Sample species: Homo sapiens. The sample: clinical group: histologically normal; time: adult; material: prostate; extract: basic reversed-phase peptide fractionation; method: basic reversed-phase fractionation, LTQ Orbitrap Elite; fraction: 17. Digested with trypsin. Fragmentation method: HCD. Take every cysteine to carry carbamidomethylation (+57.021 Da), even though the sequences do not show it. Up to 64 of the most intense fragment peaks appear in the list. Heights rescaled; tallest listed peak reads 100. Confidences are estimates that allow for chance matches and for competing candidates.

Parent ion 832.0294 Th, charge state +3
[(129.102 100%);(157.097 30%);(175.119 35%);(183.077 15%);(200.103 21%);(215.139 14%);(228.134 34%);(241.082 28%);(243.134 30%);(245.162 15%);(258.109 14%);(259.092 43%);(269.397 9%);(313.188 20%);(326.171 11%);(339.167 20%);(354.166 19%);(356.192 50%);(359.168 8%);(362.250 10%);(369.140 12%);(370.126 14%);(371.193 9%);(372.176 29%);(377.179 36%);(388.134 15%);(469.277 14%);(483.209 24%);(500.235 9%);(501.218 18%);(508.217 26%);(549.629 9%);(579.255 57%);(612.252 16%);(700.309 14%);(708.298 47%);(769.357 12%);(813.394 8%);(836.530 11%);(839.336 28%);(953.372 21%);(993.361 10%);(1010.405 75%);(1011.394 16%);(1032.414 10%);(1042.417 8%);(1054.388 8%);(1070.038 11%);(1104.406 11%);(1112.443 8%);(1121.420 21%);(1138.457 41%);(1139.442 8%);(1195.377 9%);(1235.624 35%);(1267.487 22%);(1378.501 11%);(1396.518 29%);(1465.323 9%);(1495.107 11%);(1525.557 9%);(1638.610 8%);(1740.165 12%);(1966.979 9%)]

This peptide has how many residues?
Peptide length = 21 residues.

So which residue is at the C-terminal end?
The residue is arginine (R).

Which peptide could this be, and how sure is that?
{"[Carbamyl]-IAQLEEELEEEQGNMEAMSDR": "high"}

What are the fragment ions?
y1 = 175.12, y3 = 377.18, y4 = 508.22, y5 = 579.26, y6 = 708.30, y7 = 839.34, y8 = 953.37, y9 = 1010.41, y10 = 1138.46, b1 = 157.10, b2 = 228.13, b3 = 356.19, b4 = 469.28, y3-H2O = 359.17, b3-NH3 = 339.17, a1 = 129.10, internal-AQ = 200.10, internal-LE-CO = 215.14, internal-EE-H2O = 241.08, internal-LE = 243.13, internal-EQ = 258.11, internal-EE = 259.09, internal-AQL = 313.19, internal-LEE-H2O = 354.17, internal-EEE-H2O = 370.13, internal-QLE = 371.19, internal-LEE = 372.18, internal-EEE = 388.13, internal-QLEE = 500.24, internal-LEEE = 501.22